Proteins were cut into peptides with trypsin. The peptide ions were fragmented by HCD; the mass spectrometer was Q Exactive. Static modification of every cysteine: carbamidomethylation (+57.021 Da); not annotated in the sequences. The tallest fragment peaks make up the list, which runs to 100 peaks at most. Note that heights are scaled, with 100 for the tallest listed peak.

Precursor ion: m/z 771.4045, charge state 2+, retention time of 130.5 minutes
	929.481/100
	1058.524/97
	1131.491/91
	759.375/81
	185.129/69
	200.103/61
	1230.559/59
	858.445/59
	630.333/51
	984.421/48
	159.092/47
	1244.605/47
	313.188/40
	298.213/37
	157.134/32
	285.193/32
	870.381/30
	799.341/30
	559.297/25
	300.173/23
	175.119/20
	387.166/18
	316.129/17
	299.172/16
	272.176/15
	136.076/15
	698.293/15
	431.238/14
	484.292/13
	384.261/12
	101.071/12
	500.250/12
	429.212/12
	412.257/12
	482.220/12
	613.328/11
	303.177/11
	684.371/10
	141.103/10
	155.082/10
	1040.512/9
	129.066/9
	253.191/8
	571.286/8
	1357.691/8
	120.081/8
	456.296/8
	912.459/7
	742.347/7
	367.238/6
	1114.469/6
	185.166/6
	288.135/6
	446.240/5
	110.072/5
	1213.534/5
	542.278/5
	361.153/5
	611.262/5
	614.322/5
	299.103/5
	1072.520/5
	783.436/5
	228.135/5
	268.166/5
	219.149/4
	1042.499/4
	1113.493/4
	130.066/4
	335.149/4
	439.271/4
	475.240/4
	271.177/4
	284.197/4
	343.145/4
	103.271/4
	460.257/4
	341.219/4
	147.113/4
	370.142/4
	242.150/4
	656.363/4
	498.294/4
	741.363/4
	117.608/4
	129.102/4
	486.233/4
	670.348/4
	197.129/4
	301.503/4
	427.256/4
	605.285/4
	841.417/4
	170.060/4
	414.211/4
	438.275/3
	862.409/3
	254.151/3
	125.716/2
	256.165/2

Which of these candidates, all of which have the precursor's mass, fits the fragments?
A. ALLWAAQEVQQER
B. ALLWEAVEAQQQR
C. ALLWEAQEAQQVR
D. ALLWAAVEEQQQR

B fits best. b and y ions that find a matching peak: 7 for A, 16 for B, 11 for C and 10 for D.

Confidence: 99%
Annotation: y8 (929.481), y9 (1058.524), y6 (759.375), b2 (185.129), int(AQ) (200.103), y7 (858.445), y5 (630.333), W immonium (159.092), y10 (1244.605), b3 (298.213), a2 (157.134), y4 (559.297), int(LW) (300.173), y1 (175.119), int(WEA) (387.166), int(WE) (316.129), int(LW-CO) (272.176), y3 (431.238), b4 (484.292), Q immonium (101.071), int(LWEA) (500.250), int(LWE) (429.212), y2 (303.177), b6 (684.371), y9-H2O (1040.512), y11 (1357.691), a4 (456.296), y8-NH3 (912.459), y6-NH3 (742.347), int(WE-CO) (288.135), b7 (783.436), y6-H2O (741.363), int(WEAV) (486.233), y11-H2O^2 (670.348), y7-NH3 (841.417), y3-NH3 (414.211)